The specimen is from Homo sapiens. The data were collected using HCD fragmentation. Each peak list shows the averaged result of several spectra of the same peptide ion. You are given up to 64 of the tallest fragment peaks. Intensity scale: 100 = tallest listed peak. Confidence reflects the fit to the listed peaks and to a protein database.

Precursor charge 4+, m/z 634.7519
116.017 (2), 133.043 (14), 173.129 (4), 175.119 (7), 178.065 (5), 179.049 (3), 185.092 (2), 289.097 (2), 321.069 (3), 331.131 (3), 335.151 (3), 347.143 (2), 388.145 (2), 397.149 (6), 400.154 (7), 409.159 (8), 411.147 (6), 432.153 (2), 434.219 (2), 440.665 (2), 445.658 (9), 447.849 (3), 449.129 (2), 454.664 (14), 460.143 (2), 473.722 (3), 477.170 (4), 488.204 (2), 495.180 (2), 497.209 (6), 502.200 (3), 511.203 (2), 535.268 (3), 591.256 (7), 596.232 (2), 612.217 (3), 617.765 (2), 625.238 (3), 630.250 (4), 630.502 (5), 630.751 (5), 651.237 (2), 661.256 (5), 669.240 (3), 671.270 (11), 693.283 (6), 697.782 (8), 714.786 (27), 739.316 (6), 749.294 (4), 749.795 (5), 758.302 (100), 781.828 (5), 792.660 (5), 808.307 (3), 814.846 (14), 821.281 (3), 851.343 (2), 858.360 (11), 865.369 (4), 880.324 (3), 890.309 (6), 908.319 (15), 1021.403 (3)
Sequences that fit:
1. C(+57.02)C(+57.02)RPSC(+57.02)SISSC(+57.02)C(+57.02)RPSC(+57.02)C(+57.02)VSR, firm
Modifications: carbamidomethylation on C1, carbamidomethylation on C2, carbamidomethylation on C6, carbamidomethylation on C11, carbamidomethylation on C12, carbamidomethylation on C16 and carbamidomethylation on C17 | Formula: C92H158N36O34S7 | Matched intensity: 76% | Cleavages seen: 12 of 19 | Stretches of unproven order: P4-S5, C12-R13, P14-S19
Ion assignments:
- y1, 175.119
- y7, 865.369
- y9²⁺, 591.256
- y10²⁺, 671.270
- y10³⁺, 447.849
- y11²⁺, 714.786
- y12²⁺, 758.302
- y13²⁺, 814.846
- y14²⁺, 858.360
- y18³⁺, 739.316
- y19³⁺, 792.660
- b2, 321.069
- b3, 477.170
- b5, 661.256
- b5²⁺, 331.131
- b6, 821.281
- b6²⁺, 411.147
- b7, 908.319
- b7²⁺, 454.664
- b8, 1021.403
- b8²⁺, 511.203
- y12-H2O²⁺, 749.294
- y12-NH3²⁺, 749.795
- b3-NH3, 460.143
- b7-H2O, 890.309
- b7-H2O²⁺, 445.658
- b8-H2O²⁺, 502.200
- a1, 133.043
- a7, 880.324
- p-H2O⁴⁺, 630.250
- p-NH3⁴⁺, 630.502
- int. PS, 185.092
- int. C(+57.02)VS, 347.143
- int. PSC(+57.02)S, 432.153
- p-NH3⁴⁺ 13C, 630.751